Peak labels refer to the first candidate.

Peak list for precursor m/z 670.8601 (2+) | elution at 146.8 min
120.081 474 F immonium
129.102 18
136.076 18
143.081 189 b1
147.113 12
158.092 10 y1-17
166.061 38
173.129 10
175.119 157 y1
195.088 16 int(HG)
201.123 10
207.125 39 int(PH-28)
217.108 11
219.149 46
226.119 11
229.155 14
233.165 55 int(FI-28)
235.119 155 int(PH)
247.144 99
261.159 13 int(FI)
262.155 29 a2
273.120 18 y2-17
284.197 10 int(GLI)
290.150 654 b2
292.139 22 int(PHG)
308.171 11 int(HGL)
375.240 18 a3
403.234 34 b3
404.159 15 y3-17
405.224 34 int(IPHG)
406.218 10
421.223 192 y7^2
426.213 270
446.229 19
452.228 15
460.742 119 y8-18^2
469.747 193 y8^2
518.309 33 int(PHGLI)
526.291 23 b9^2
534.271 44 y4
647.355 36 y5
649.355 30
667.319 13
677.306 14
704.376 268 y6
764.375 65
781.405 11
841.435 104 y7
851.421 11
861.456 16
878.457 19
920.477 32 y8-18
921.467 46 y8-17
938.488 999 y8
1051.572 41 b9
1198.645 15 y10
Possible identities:
1) (carb)-VFIPHGLIMDR 0.99
Mods: carbamylation on the N-terminus
Chemical formula: C61H97N17O15S
Error: -1.1 ppm
Explained intensity: 84%
Protein: Hypoxanthine-guanine phosphoribosyltransferase (HPRT1, P00492)
Species: Homo sapiens
Observed mass: 1339.706 Da

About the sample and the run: Sample from Homo sapiens. Recorded for this sample: run type: fraction series; strain: HEK293; material: cells; dose: 250 µg peptide; fraction: 04. Cleaved with trypsin. Which fragmentation method? HCD.